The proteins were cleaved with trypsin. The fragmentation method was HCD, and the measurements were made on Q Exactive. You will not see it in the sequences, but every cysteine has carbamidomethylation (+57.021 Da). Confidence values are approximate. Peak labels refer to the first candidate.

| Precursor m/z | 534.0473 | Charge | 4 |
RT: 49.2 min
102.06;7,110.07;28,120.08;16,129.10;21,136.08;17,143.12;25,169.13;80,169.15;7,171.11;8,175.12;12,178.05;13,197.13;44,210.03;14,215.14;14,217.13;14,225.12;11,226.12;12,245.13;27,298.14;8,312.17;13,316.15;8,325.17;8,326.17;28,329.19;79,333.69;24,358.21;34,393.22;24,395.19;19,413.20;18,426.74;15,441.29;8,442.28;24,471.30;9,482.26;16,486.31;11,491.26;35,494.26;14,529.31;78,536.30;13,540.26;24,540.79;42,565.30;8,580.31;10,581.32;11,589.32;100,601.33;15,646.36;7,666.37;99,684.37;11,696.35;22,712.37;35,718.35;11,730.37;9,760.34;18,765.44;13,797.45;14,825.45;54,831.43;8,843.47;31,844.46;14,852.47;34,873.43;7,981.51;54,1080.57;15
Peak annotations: a1 at 102.06 | immonium H at 110.07 | immonium F at 120.08 | internal-PV-CO at 169.13 | y1 at 175.12 | internal-PV at 197.13 | a2 at 215.14 | internal-PF-CO at 217.13 | b2-H2O at 225.12 | internal-PF at 245.13 | internal-VES-H2O at 298.14 | y3-NH3 at 312.17 | internal-VES at 316.15 | internal-PVE at 326.17 | y3 at 329.19 | y6²⁺ at 333.69 | internal-PFL at 358.21 | y11³⁺ at 393.22 | internal-PVES at 413.20 | y8²⁺ at 426.74 | y4 at 442.28 | internal-PFLL at 471.30 | y9-H2O²⁺ at 482.26 | internal-KPFL at 486.31 | y9²⁺ at 491.26 | y5 at 529.31 | y10²⁺ at 540.79 | b5-H2O at 565.30 | y11-H2O²⁺ at 580.31 | y11²⁺ at 589.32 | y6 at 666.37 | b6-H2O at 712.37 | b6 at 730.37 | y7 at 765.44 | b7-H2O at 825.45 | b7 at 843.47 | y8 at 852.47 | y9 at 981.51 | y10 at 1080.57
Likeliest peptide: ELDKPFLLPVESVHSIPGR [99%]
Error: -1.4 ppm
Explained intensity: 78%
Cleavages seen: 12 of 18
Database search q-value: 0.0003
Observed mass: 2132.160 Da